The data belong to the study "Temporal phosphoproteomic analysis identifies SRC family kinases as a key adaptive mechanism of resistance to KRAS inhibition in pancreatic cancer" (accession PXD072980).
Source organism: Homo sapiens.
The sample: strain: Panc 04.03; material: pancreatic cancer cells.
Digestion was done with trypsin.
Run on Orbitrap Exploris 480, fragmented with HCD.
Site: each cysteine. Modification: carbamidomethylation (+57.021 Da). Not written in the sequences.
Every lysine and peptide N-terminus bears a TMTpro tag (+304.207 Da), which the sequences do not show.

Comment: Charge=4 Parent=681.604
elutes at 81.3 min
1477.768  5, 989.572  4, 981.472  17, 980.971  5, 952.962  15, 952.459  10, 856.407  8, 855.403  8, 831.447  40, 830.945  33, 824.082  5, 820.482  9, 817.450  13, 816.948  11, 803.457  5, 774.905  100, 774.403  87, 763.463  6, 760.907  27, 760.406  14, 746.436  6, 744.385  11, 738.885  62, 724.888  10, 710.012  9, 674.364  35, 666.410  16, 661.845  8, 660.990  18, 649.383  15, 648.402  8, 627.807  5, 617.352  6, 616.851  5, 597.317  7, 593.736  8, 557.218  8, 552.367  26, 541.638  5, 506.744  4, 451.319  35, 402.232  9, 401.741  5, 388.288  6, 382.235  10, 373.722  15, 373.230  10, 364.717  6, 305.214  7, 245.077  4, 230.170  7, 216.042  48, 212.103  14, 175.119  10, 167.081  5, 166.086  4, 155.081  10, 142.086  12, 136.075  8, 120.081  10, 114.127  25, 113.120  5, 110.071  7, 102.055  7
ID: TFLRPSPEDEAIY[+79.9663]GPNTK [99%]
Modified residues: phosphorylation on Y13; Calculated monoisotopic mass: 2722.3864 Da; Bond coverage: 10 of 17; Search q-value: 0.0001; Precursor neutral mass: 2722.387 Da
What each peak is: b11²⁺ isotope at 774.905; b11²⁺ at 774.403; b10²⁺ at 738.885; Imm-Y(ph) at 216.042; b12²⁺ isotope at 831.447; y1 at 451.319; b9²⁺ at 674.364; b12²⁺ at 830.945; y2 at 552.367; b3 at 666.410; b13²⁺ isotope at 952.962; y3-NH3 at 649.383; y4-NH3²⁺ at 373.722; internal-PN at 212.103; y4²⁺ at 382.235; internal-GP at 155.081; Imm-F at 120.081; y4-H2O²⁺ at 373.230; b13²⁺ at 952.459; y5 at 820.482; y5-NH3²⁺ at 402.232; b3-H2O at 648.402; Imm-Y at 136.075; Imm-E at 102.055; whole tag at 305.214; y4-NH3 at 746.436; b8²⁺ isotope at 617.352; y4 at 763.463; b8²⁺ at 616.851; b14²⁺ at 980.971; y5-NH3 at 803.457; y5-H2O²⁺ at 401.741; b6-NH3 at 989.572; internal-ED at 245.077